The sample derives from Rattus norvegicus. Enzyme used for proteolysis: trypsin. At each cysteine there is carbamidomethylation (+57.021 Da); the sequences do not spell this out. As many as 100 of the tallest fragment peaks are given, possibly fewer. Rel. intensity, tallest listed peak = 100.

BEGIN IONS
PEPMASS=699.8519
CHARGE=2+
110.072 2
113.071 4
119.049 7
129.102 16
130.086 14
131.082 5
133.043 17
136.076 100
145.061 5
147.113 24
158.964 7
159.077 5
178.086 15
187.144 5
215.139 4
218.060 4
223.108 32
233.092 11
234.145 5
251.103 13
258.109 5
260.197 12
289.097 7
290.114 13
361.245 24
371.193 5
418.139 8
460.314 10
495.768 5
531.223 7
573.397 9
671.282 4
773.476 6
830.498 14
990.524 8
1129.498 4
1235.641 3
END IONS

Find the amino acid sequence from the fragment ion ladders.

The neutral mass is 1397.689 Da for the 2+ precursor at m/z 699.8519.

y series, read from the C-terminus, beginning at water plus a proton (19.018):
y1 147.113: +128.095 = K
y2 260.197: +113.084 = L/I
y3 361.245: +101.048 = T
y4 460.314: +99.069 = V
y5 573.397: +113.083 = L/I
y7 773.476: +200.079 = a gap consistent with A + E
y8 830.498: +57.022 = G
y9 990.524: +160.026 = C(+57.02)
y 1235.641: +245.117 = a gap, left open
Subtract the last y ion from the whole peptide (MH+): 163.06 = Y

These singly charged ions give only part of the sequence: Y[245.117]CG[200.079]LVTLK. Leu and Ile weigh the same, so both are written L.

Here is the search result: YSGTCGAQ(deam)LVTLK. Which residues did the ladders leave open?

245.117 Da is SGT, whose residues add up to 245.101.
200.079 Da is AQ(deam), whose residues add up to 200.080.
Calculated mass 1397.686 Da; observed 1397.689 Da.

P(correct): 0.95
Labelled peaks: 136.08 = immonium Y, 223.11 = a2+, 147.11 = y1+, 361.25 = y3+, 133.04 = immonium C(cam), 129.10 = y1-H2O+, 830.50 = y8+, 130.09 = y1-NH3+, 290.11 = b3-H2O+, 251.10 = b2+, 260.20 = y2+, 233.09 = b2-H2O+, 460.31 = y4+, 573.40 = y5+, 418.14 = int CGAQ(deam), 990.52 = y9+, 289.10 = int CGA, 773.48 = y7+, 145.06 = int SG, 187.14 = int TL-CO, 159.08 = int GT, 371.19 = int GAQ(deam)L, 495.77 = y9++, 258.11 = int GAQ(deam), 131.08 = int GT-CO, 218.06 = int CG, 215.14 = int TL, 1235.64 = y12+